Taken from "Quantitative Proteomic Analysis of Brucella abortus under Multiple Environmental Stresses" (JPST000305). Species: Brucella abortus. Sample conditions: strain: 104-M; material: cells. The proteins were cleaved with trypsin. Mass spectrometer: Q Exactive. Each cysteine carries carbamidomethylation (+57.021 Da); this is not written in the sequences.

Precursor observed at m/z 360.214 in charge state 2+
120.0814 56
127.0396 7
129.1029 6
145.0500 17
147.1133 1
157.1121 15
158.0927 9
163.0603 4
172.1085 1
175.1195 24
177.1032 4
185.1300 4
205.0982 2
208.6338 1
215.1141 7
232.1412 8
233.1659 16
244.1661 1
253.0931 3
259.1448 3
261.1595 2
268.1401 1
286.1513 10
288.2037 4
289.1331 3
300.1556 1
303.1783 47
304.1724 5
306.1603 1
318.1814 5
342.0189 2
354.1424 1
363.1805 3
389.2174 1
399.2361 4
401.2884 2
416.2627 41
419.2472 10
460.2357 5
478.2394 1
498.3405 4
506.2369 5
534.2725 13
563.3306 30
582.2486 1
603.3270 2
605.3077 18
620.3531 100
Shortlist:
1. VVFAAGR - 85%
Elemental formula: C33H54N10O8; Monoisotopic mass: 718.4126 Da; Backbone bonds with an ion: 4 of 6; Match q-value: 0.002; Protein: Amino acid carrier family protein (BruAb2_0740, Q577P2); Position in protein: 46-52; Taxon: Brucella abortus; Precursor neutral mass: 718.413 Da; Order not shown by the fragments: V2-A4
Assignments: 120.08 [Imm-F] | 158.09 [y1-NH3] | 175.12 [y1] | 215.11 [y2-NH3] | 232.14 [y2] | 286.15 [y3-NH3] | 303.18 [y3] | 318.18 [VFA internal] | 389.22 [VFAA internal] | 399.24 [b4-H2O] | 603.33 [y6-NH3] | 620.35 [y6]